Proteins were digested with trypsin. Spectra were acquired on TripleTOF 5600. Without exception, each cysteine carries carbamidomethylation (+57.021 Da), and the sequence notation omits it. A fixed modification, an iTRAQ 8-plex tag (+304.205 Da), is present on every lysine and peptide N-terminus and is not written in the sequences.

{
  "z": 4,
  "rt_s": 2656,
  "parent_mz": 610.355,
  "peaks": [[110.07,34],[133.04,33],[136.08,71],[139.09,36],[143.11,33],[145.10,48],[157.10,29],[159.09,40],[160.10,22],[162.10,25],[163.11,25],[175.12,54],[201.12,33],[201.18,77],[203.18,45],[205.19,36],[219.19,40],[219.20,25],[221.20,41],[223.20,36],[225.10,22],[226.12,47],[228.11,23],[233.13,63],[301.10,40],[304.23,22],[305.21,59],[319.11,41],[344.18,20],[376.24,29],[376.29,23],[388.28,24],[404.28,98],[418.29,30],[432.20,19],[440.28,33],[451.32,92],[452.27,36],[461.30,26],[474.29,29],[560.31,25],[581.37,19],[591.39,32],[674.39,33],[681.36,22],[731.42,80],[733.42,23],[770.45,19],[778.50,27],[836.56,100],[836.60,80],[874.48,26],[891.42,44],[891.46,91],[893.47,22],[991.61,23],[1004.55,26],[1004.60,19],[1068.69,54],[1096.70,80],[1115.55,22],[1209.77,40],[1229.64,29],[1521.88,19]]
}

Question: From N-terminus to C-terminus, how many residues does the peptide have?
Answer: A total of 15 residues.

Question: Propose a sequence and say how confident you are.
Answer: VKPYLPQICGTVLWR
Certainty: 99%

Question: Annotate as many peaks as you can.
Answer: y(1) = 175.12, y(3) = 474.29, y(5) = 674.39, y(6) = 731.42, y(7) = 891.46, y(8) = 1004.55, y(10) = 1229.64, b(1) = 404.28, b(4) = 1096.70, b(5) = 1209.77, y(9)-NH3 = 1115.55, a(1) = 376.29, internal CGT = 319.11, immonium C(cam) = 133.04, immonium Y = 136.08, immonium W = 159.09

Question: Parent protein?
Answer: Splicing factor 3b subunit 1 (SF3B1, A0ABI7YAB4), residues 939 to 953.

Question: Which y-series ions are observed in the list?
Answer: y1, y3, y5, y6, y7, y8 and y10.

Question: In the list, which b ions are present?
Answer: b1, b4 and b5.